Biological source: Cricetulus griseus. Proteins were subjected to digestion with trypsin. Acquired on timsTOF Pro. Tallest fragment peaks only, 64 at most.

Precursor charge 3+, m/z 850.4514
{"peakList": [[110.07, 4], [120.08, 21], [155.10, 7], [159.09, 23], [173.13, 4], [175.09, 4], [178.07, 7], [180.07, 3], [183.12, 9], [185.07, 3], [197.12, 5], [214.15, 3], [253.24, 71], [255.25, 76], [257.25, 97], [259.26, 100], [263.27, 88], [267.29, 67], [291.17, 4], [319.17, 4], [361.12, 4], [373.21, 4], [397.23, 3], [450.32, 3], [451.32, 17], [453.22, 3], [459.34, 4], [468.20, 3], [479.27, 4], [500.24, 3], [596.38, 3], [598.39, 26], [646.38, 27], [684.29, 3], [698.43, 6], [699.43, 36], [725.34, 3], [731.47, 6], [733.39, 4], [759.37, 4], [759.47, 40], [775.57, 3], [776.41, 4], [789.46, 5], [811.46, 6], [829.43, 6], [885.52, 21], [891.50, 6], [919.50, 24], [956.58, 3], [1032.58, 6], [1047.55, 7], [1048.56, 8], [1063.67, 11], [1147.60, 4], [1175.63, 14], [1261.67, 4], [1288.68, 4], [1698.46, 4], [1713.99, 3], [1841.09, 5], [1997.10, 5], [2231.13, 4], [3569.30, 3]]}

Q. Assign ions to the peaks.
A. 451.32: y1 +K(+304.21) | 598.39: y2 +F | 699.43: y3 +T | 885.52: y4 +W | 1032.58: y5 +F | 1147.60: y6 +D | 646.38: b3 +(+304.21)-NLN | 759.47: b4 +L | 919.50: b5 +C(+57.02) | 1047.55: b6 +Q | 1288.68: b8 +QI | 731.47: a4 | 891.50: a5 | 120.08: imm F | 159.09: imm W | 1048.56: b6 iso1

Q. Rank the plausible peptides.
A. (+304.21)-NLNLC(+57.02)QQINDFWTFK(+304.21) (confident)

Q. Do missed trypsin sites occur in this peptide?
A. Count: 0.

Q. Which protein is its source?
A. Beta-ureidopropionase (Upb1, A0A9J7F841), residues 343 to 357.

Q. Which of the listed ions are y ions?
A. y1, y2, y3, y4, y5 and y6.